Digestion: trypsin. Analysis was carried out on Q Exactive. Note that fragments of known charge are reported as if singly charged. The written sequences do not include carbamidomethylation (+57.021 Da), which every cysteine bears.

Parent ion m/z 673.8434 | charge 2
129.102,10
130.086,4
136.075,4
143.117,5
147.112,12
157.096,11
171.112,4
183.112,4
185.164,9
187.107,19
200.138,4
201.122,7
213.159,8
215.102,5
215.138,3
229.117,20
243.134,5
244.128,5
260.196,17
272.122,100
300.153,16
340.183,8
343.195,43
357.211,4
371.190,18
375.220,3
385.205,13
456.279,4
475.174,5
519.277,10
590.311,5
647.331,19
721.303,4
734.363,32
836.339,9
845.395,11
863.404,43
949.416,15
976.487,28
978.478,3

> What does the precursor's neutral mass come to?
1345.672 Da [(m/z − 1.00728) × 2].

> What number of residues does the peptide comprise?
Residue count: 14.

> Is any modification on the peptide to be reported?
Negative.

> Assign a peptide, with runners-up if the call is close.
VGDVIESGAGSDIK, 99%

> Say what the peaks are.
b3 (272.122), y9 (863.404), a4 (343.195), y8 (734.363), y10 (976.487), internal DI (229.117), y7 (647.331), internal DV-CO (187.107), b4 (371.190), y2 (260.196), internal GDVI (385.205), y1 (147.112), b2 (157.096), y9-H2O (845.395), a2 (129.102), y5 (519.277), internal VI-CO (185.164), internal VI (213.159), internal DI-CO (201.122), internal DV (215.102), a3 (244.128), internal IE (243.134), y6 (590.311), y1-NH3 (130.086), y3-H2O (357.211), internal IE-CO (215.138), y3 (375.220)

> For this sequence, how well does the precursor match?
Using the theoretical m/z of 673.8435, one obtains an error of -0.2 ppm.